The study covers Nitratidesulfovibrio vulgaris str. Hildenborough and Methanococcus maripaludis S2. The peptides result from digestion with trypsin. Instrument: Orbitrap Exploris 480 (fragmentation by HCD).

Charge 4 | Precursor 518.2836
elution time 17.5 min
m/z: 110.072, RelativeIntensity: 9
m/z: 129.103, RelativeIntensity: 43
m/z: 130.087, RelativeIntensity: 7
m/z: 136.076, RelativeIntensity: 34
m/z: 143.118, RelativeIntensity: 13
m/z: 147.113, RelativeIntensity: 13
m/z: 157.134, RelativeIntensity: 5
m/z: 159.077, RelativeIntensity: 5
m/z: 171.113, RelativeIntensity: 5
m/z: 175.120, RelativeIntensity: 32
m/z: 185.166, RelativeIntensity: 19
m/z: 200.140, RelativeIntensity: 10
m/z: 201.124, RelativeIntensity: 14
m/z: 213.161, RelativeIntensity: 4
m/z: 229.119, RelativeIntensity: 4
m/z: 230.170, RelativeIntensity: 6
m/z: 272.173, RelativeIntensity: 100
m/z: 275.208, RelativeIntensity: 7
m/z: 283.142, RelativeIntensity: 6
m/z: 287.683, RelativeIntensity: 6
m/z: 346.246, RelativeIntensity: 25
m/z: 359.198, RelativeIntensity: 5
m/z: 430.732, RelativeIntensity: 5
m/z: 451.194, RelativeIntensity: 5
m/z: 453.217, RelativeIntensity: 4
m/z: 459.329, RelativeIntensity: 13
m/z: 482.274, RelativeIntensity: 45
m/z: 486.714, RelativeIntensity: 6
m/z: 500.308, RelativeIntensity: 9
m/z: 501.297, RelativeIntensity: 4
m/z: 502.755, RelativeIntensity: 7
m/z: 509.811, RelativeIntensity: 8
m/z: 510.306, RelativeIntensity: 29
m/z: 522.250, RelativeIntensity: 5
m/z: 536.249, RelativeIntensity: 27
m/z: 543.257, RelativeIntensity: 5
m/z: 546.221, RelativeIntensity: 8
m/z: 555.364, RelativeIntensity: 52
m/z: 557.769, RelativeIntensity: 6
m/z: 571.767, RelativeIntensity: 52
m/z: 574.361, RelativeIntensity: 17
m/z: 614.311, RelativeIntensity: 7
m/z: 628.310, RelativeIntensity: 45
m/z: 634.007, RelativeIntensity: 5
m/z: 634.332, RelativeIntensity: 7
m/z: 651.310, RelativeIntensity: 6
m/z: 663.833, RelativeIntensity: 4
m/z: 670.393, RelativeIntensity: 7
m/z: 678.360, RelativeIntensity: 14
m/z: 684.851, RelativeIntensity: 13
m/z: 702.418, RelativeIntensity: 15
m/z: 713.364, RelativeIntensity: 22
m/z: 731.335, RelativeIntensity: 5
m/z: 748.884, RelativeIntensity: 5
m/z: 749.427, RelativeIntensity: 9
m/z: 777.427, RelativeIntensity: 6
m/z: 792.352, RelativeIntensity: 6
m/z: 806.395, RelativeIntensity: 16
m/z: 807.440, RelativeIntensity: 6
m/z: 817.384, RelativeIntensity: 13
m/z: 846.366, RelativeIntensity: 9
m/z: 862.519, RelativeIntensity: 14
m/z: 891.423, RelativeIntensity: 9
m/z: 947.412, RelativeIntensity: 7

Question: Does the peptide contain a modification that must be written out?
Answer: The answer is no.

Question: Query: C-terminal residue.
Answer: Lysine, i.e. K.

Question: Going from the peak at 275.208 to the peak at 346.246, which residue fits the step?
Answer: Between the peaks lies a gap of 71.038, matching alanine (A), for which the residue mass is 71.037.

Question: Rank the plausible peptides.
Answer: {"AVDHEVEGPHALIGADIAKK": "99%"}

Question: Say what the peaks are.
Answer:
110.072,immonium H
129.103,y1-18
130.087,y1-17
143.118,a2
147.113,y1
171.113,b2
230.170,y4^2
275.208,y2
287.683,y5^2
346.246,y3
459.329,y4
536.249,b10^2
571.767,b11^2
574.361,y5
628.310,b12^2
634.007,y18^3
651.310,b6
684.851,b13^2
702.418,y7
713.364,b14^2
748.884,b15^2
806.395,b16^2

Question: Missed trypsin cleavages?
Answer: The sequence shows 1: after K19.